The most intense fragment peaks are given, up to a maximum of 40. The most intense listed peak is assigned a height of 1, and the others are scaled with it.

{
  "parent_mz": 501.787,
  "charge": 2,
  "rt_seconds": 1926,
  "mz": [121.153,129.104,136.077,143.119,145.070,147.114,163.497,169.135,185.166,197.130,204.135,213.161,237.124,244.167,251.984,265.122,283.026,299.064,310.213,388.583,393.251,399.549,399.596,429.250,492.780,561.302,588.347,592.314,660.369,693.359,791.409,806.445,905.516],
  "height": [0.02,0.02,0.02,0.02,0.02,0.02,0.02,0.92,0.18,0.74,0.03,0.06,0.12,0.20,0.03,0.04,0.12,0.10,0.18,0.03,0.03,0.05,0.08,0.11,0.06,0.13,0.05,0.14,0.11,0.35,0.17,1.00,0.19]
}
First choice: PVLTYGQPK 0.99
Elemental formula: C47H75N11O13; Matched intensity: 82%; Bond coverage: 7 of 8
Explained peaks:
147.11,y1+
244.17,y2+
429.25,y4+
592.31,y5+
693.36,y6+
806.45,y7+
905.52,y8+
197.13,b2+
310.21,b3+
129.10,y1-H2O+
393.25,b4-H2O+
169.14,a2+
492.78,precursor-H2O++
185.17,int(VL-CO)
213.16,int(VL)
237.12,int(TY-CO)
265.12,int(TY)
136.08,imm. Y

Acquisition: Species sampled: Homo sapiens. For these spectra the fragmentation method was HCD.